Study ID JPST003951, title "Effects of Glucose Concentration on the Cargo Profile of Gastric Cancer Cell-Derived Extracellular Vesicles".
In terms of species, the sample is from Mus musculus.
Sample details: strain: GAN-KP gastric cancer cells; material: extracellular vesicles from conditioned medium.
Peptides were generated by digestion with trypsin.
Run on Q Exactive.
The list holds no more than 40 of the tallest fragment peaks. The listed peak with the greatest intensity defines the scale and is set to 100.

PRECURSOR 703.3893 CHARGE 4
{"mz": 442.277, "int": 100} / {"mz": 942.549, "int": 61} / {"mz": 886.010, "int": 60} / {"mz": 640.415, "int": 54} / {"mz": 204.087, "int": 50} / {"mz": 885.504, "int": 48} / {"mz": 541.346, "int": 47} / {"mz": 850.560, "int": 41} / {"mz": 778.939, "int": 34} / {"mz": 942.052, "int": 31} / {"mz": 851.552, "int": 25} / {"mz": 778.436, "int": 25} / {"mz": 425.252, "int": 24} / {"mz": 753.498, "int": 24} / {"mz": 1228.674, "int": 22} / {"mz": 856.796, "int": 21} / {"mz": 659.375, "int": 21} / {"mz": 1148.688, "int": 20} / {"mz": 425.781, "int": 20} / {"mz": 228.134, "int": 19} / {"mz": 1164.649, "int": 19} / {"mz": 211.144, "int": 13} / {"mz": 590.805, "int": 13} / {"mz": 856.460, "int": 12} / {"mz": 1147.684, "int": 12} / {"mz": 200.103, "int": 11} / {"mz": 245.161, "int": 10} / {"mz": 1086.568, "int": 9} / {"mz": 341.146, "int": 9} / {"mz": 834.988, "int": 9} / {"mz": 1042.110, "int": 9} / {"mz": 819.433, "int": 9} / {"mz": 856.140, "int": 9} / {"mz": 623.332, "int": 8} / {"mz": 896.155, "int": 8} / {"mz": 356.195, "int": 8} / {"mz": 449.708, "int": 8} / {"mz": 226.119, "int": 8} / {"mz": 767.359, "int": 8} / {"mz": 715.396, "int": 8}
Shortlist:
  VGAQEGDASILTIHRDPEAPLVVPGLR | 99%
Chemical formula: C123H204N36O39 | Calculated monoisotopic mass: 2809.5086 Da | Share of listed intensity explained: 69% | Source protein: Collagen alpha-1(VII) chain (Col7a1, Q63870) | Organism: Mus musculus | Observed mass: 2809.528 Da | Order taken from the database: V1-A3, E5-A8, S9-I10, H14-D16, P17-A19, P24-R27
Explained peaks: internal AQ (200.103) | internal PL (211.144) | b3 (228.134) | b4 (356.195) | y4-NH3 (425.252) | y8²⁺ (425.781) | y4 (442.277) | y5 (541.346) | y6 (640.415) | y7 (753.498) | y14²⁺ (778.436) | y14²⁺ isotope (778.939) | y15²⁺ (834.988) | y8 (850.560) | y16²⁺ (885.504) | y16²⁺ isotope (886.010) | y17²⁺ (942.052) | y17²⁺ isotope (942.549) | y19²⁺ (1042.110) | y11 (1147.684)